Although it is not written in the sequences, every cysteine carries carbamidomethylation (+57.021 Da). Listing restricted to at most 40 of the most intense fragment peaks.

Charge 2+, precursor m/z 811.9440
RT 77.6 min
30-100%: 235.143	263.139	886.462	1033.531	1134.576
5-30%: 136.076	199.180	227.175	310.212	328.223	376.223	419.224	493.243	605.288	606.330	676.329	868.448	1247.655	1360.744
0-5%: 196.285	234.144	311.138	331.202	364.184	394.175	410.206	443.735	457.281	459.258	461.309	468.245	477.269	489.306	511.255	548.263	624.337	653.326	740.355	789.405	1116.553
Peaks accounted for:
234.144: y_2 +SK
419.224: y_4 +GQ
548.263: y_5 +E
605.288: y_6 +G
676.329: y_7 +A
789.405: y_8 +L
886.462: y_9 +P
443.735: y_9++
1033.531: y_10 +F
1134.576: y_11 +T
1247.655: y_12 +I
624.337: y_12++
1360.744: y_13 +L
263.139: b_2 +YV
376.223: b_3 +L
489.306: b_4 +I
868.448: y_9-H2O
235.143: a_2
461.309: a_4
199.180: LI-CO internal
227.175: LI internal
310.212: LIT-H2O internal
328.223: LIT internal
459.258: ITFP internal
468.245: PLAGE internal
136.076: immonium Y
Top candidate: YVLITFPLAGEGQSK [0.99]
Modifications: none
Elemental formula: C76H119N17O22
Mass error: +1.2 ppm
Matched intensity: 90%
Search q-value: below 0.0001
Protein: NAD(P)-binding domain-containing protein (SMACR_05872, A0A8S8ZKC5)
Species: Sordaria macrospora
Observed mass: 1621.873 Da
Residues whose order the peaks leave open: Y1-V2, G12-Q13, S14-K15

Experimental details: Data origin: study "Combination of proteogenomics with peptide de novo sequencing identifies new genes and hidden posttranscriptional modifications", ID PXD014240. Sampled organism(s): Sordaria macrospora. Digested with trypsin.